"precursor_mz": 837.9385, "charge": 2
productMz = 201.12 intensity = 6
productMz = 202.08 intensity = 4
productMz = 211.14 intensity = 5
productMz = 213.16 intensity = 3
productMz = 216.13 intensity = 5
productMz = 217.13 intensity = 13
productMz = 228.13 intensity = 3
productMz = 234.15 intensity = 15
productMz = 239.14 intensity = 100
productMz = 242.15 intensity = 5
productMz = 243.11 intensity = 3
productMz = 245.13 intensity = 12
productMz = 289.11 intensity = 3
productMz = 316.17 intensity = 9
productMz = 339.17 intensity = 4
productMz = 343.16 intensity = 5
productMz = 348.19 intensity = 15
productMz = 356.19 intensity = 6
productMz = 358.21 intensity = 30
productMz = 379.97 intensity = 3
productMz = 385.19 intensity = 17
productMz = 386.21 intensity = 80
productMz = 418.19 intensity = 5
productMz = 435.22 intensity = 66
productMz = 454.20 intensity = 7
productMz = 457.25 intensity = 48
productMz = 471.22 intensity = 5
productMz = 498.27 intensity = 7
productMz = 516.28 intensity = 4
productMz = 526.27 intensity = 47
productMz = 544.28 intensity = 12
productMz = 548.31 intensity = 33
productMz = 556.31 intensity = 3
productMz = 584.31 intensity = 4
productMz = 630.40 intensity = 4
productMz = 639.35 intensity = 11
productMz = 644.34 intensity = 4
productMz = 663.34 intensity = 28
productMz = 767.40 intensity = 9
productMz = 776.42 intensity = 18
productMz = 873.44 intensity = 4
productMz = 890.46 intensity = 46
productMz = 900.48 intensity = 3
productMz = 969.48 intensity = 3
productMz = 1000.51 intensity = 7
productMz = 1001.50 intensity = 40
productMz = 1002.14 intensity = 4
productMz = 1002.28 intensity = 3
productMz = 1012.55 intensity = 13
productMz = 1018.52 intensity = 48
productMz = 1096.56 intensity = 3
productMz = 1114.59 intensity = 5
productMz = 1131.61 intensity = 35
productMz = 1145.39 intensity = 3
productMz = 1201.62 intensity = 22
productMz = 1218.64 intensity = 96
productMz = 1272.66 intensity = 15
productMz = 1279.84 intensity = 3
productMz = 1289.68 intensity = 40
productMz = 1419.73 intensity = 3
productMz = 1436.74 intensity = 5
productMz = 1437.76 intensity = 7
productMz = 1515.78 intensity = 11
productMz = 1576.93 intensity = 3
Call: [+27.9949]-LPFASLQNLDISNSK (prob. 90%)
Modified residues: formylation on the N-terminus; Calculated monoisotopic mass: 1673.8625 Da; Error: -0.0 ppm; Matched intensity: 91%; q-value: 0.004; Protein: Nucleoporin NUP159 (NUP159, P40477); Location: 34-48; Taxon: Saccharomyces cerevisiae; Observed mass: 1673.862 Da; Residues whose order the peaks leave open: S14-K15
Assigned peaks:
234.15	y2 +SK
348.19	y3 +N
435.22	y4 +S
548.31	y5 +I
663.34	y6 +D
776.42	y7 +L
890.46	y8 +N
1018.52	y9 +Q
1131.61	y10 +L
1218.64	y11 +S
1289.68	y12 +A
1436.74	y13 +F
767.40	y14^2 +P
239.14	b2 +[+27.9949]-LP
386.21	b3 +F
457.25	b4 +A
544.28	b5 +S
1012.55	b9
216.13	y2-H2O
418.19	y4-NH3
873.44	y8-NH3
1000.51	y9-H2O
1001.50	y9-NH3
1201.62	y11-NH3
1272.66	y12-NH3
1515.78	y14-H2O
526.27	b5-H2O
639.35	b6-H2O
211.14	a2
358.21	a3
516.28	a5
201.12	SL internal
202.08	SN internal
217.13	PF-CO internal
228.13	NL internal
242.15	LQ internal
243.11	QN internal
245.13	PF internal
289.11	SNS internal
316.17	PFA internal
343.16	NLD internal
356.19	LQN internal
471.22	QNLD internal
644.34	PFASLQ internal

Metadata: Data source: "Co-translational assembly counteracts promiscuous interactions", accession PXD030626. The sample analysed here came from Saccharomyces cerevisiae. Experimental condition: material: affinity pull-down eluate. The peptides result from digestion with trypsin. Mass spectrometer used: Orbitrap Fusion Lumos. Fragment m/z values are singly charged equivalents where a charge could be assigned, and as recorded otherwise.